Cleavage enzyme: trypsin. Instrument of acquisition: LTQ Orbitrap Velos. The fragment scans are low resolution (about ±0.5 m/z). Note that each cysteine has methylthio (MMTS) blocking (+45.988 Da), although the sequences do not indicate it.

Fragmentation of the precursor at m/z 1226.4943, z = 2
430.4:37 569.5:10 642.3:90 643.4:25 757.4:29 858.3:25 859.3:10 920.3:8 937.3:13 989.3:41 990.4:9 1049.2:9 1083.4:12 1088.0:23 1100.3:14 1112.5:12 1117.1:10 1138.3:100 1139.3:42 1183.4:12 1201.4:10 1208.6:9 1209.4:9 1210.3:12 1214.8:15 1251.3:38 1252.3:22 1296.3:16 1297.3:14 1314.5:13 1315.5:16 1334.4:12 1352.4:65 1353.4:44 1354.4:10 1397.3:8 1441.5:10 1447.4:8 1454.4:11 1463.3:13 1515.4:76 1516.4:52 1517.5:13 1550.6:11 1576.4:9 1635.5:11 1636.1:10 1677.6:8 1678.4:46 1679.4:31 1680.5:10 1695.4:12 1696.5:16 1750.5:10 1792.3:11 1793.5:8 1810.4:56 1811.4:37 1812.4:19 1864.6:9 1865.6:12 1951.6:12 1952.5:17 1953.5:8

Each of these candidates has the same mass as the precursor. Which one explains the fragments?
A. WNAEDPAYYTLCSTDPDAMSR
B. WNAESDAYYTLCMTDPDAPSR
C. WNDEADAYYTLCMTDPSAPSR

It's B: WNAESDAYYTLCMTDPDAPSR.

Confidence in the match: 99%
Peak labels: y4 at 430.4, y6 at 642.3, y7 at 757.4, y8 at 858.3, y9 at 989.3, y10 at 1138.3, y11 at 1251.3, y12 at 1352.4, y13 at 1515.4, y14 at 1678.4, y16 at 1864.6, y17 at 1951.6, b8 at 937.3, b9 at 1100.3, b10 at 1201.4, b11 at 1314.5, b12 at 1463.3, b14 at 1695.4, b15 at 1810.4, y12-18 at 1334.4, b8-17 at 920.3, b9-17 at 1083.4, b10-18 at 1183.4, b11-18 at 1296.3, b13-18 at 1576.4, b14-18 at 1677.6, y6 13C at 643.4, y8 13C at 859.3, y9 13C at 990.4, y10 13C at 1139.3, y11 13C at 1252.3, b11-18 13C at 1297.3, y12 13C at 1353.4, y13 13C at 1516.4, y14 13C at 1679.4, b15 13C at 1811.4, y16 13C at 1865.6, y17 13C at 1952.5